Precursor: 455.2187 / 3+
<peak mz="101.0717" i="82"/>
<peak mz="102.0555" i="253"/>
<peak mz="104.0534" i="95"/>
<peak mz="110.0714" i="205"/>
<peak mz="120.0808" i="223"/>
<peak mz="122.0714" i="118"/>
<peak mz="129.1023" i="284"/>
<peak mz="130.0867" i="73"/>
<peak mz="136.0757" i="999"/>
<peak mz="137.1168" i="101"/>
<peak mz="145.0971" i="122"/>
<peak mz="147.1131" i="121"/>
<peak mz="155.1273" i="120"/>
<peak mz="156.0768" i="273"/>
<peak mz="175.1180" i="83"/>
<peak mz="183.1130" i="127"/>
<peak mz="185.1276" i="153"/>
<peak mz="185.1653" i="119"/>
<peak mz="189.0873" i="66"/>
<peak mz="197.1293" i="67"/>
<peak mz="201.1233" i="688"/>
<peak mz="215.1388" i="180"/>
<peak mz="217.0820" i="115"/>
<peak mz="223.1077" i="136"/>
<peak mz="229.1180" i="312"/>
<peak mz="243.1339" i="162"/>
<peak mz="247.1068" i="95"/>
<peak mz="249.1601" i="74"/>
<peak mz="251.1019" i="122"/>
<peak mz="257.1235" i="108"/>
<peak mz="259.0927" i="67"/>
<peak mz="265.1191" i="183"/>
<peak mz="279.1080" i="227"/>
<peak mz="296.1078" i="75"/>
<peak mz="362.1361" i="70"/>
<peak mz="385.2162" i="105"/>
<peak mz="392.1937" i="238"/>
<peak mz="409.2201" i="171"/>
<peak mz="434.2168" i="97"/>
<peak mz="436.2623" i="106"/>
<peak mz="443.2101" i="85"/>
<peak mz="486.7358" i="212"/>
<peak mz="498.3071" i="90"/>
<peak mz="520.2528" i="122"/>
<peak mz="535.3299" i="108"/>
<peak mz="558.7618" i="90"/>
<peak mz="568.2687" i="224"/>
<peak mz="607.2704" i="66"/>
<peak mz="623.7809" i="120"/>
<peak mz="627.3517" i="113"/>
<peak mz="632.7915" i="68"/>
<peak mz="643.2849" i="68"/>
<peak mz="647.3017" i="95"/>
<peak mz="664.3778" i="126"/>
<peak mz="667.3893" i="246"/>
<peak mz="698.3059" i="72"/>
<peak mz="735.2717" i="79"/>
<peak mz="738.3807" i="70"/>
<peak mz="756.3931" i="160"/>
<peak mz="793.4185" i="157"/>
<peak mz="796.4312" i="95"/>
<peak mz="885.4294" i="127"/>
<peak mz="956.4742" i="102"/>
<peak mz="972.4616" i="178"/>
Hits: {"VEYSEEELKTH": 0.99}
Modified residues: none | Molecular formula: C59H90N14O23 | Calculated monoisotopic mass: 1362.6303 Da | Precursor mass error: +2.9 ppm | Intensity explained: 53% | Cleavages seen: 10 of 10 | Residues the ladder does not order: none
Fragment assignments:
<peak mz="101.0717" i="82"/> <?>
<peak mz="102.0555" i="253"/> <E immonium>
<peak mz="104.0534" i="95"/> <?>
<peak mz="110.0714" i="205"/> <H immonium>
<peak mz="120.0808" i="223"/> <?>
<peak mz="122.0714" i="118"/> <?>
<peak mz="129.1023" i="284"/> <?>
<peak mz="130.0867" i="73"/> <?>
<peak mz="136.0757" i="999"/> <Y immonium>
<peak mz="137.1168" i="101"/> <?>
<peak mz="145.0971" i="122"/> <?>
<peak mz="147.1131" i="121"/> <?>
<peak mz="155.1273" i="120"/> <?>
<peak mz="156.0768" i="273"/> <y1>
<peak mz="175.1180" i="83"/> <?>
<peak mz="183.1130" i="127"/> <?>
<peak mz="185.1276" i="153"/> <?>
<peak mz="185.1653" i="119"/> <?>
<peak mz="189.0873" i="66"/> <int SE-CO>
<peak mz="197.1293" i="67"/> <?>
<peak mz="201.1233" i="688"/> <a2>
<peak mz="215.1388" i="180"/> <int EL-CO>
<peak mz="217.0820" i="115"/> <int SE>
<peak mz="223.1077" i="136"/> <int YS-CO>
<peak mz="229.1180" i="312"/> <b2>
<peak mz="243.1339" i="162"/> <int EL>
<peak mz="247.1068" i="95"/> <?>
<peak mz="249.1601" i="74"/> <?>
<peak mz="251.1019" i="122"/> <int YS>
<peak mz="257.1235" i="108"/> <y2>
<peak mz="259.0927" i="67"/> <int EE>
<peak mz="265.1191" i="183"/> <?>
<peak mz="279.1080" i="227"/> <?>
<peak mz="296.1078" i="75"/> <?>
<peak mz="362.1361" i="70"/> <?>
<peak mz="385.2162" i="105"/> <y3>
<peak mz="392.1937" i="238"/> <?>
<peak mz="409.2201" i="171"/> <?>
<peak mz="434.2168" i="97"/> <y7-H2O++>
<peak mz="436.2623" i="106"/> <?>
<peak mz="443.2101" i="85"/> <?>
<peak mz="486.7358" i="212"/> <y8++>
<peak mz="498.3071" i="90"/> <y4>
<peak mz="520.2528" i="122"/> <?>
<peak mz="535.3299" i="108"/> <?>
<peak mz="558.7618" i="90"/> <?>
<peak mz="568.2687" i="224"/> <y9++>
<peak mz="607.2704" i="66"/> <?>
<peak mz="623.7809" i="120"/> <y10-H2O++>
<peak mz="627.3517" i="113"/> <y5>
<peak mz="632.7915" i="68"/> <y10++>
<peak mz="643.2849" i="68"/> <?>
<peak mz="647.3017" i="95"/> <?>
<peak mz="664.3778" i="126"/> <?>
<peak mz="667.3893" i="246"/> <?>
<peak mz="698.3059" i="72"/> <?>
<peak mz="735.2717" i="79"/> <?>
<peak mz="738.3807" i="70"/> <y6-H2O>
<peak mz="756.3931" i="160"/> <y6>
<peak mz="793.4185" i="157"/> <?>
<peak mz="796.4312" i="95"/> <?>
<peak mz="885.4294" i="127"/> <y7>
<peak mz="956.4742" i="102"/> <?>
<peak mz="972.4616" i="178"/> <y8>

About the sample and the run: Sample: Homo sapiens. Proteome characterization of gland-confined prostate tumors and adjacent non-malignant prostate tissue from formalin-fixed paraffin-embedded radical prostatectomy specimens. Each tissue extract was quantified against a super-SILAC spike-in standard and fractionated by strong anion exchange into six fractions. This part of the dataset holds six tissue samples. The fragments were produced by HCD.